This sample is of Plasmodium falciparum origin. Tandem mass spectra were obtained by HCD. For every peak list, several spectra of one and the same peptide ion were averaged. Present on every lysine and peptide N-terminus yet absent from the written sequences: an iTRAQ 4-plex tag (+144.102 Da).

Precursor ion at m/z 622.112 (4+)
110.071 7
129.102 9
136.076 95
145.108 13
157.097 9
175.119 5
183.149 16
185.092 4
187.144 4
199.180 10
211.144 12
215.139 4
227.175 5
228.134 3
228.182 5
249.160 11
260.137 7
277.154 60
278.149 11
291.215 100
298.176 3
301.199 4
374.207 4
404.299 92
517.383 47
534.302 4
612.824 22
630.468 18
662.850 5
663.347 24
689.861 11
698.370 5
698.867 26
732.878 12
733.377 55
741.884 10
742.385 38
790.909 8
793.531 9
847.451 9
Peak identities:
| m/z | ion |
|---|---|
| 291.215 | y1 +K |
| 404.299 | y2 +L |
| 517.383 | y3 +L |
| 630.468 | y4 +L |
| 793.531 | y5 +Y |
| 260.137 | b1 +D |
| 662.850 | b11^2 |
| 698.370 | b12^2 +A |
| 741.884 | b13^2 +S |
| 689.861 | b12-NH3^2 |
| 732.878 | b13-H2O^2 |
| 733.377 | b13-NH3^2 |
| 157.097 | int(PS-CO) |
| 183.149 | int(PL-CO) |
| 185.092 | int(PS) |
| 199.180 | int(LL-CO) |
| 211.144 | int(PL) |
| 227.175 | int(LL) |
| 249.160 | int(LY-CO) |
| 277.154 | int(LY) |
| 298.176 | int(PSL) |
| 374.207 | int(PLY) |
| 136.076 | immonium Y |
| 145.108 | whole tag |
Proposed peptides:
  DNGIRPPSLETASPLYLLLK: very likely, 90%
Formula: C108[13C]6H189N27[15N]2O32; Monoisotopic mass: 2484.4195 Da; Share of listed intensity explained: 77%; Order taken from the database: N2-T11, P14-L15